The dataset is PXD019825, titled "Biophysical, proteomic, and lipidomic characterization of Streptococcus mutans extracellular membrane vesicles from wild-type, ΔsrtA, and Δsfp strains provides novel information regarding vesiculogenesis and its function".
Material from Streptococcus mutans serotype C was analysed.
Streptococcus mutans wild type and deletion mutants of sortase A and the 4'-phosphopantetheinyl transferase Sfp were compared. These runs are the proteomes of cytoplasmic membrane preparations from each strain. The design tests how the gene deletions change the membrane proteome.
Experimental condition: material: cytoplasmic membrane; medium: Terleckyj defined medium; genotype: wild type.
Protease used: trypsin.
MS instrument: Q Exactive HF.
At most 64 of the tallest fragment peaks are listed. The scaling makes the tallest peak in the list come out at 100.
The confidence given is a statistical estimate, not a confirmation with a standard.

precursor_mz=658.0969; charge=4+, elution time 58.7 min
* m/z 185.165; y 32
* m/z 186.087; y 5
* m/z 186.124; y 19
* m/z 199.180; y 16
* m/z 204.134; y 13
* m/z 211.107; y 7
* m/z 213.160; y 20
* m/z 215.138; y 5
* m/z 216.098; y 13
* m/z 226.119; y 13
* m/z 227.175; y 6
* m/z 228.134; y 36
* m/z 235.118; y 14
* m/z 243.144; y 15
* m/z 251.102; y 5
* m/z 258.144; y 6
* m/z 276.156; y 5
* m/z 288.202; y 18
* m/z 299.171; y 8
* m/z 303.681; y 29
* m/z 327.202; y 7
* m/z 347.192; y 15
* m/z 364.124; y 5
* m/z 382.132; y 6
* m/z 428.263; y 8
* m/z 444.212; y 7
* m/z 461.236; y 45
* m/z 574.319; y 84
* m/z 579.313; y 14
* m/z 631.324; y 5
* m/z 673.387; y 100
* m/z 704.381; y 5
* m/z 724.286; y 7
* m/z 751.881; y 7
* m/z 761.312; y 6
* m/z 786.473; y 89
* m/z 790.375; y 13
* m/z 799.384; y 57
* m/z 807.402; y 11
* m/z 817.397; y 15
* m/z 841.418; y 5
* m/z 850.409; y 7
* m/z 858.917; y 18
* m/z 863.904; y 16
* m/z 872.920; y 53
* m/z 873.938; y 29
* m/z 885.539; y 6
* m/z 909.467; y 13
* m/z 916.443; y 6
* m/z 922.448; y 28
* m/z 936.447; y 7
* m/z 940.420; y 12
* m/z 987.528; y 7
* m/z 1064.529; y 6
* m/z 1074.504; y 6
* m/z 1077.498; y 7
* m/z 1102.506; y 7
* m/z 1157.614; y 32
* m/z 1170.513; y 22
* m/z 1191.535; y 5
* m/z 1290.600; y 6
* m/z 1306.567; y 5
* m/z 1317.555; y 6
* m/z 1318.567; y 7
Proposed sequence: GKNKPTFTPHTDTGDFVIVINAEK
Confidence in the match: probable, 90%
Molecular formula: C118H185N31O37 | Error: +1.4 ppm | Bonds covered: 10 of 23 | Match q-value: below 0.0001 | Organism: Streptococcus mutans | Precursor neutral mass: 2628.358 Da
Fragment matches: {"y2 +EK": 276.16, "y3 +A": 347.19, "y4 +N": 461.24, "y5 +I": 574.32, "y6 +V": 673.39, "y7 +I": 786.47, "y8 +V": 885.54, "b2 +GK": 186.12, "b4 +NK": 428.26, "b15++": 799.38, "b16++ +F": 872.92, "b17++ +V": 922.45, "y2-H2O": 258.14, "y4-NH3": 444.21, "b15-H2O++": 790.38, "b16-H2O++": 863.90, "internal VI-CO": 185.17, "internal NA": 186.09, "internal VI": 213.16, "internal IN": 228.13, "internal PH": 235.12, "internal KN": 243.14, "internal INA": 299.17, "internal KPT": 327.20}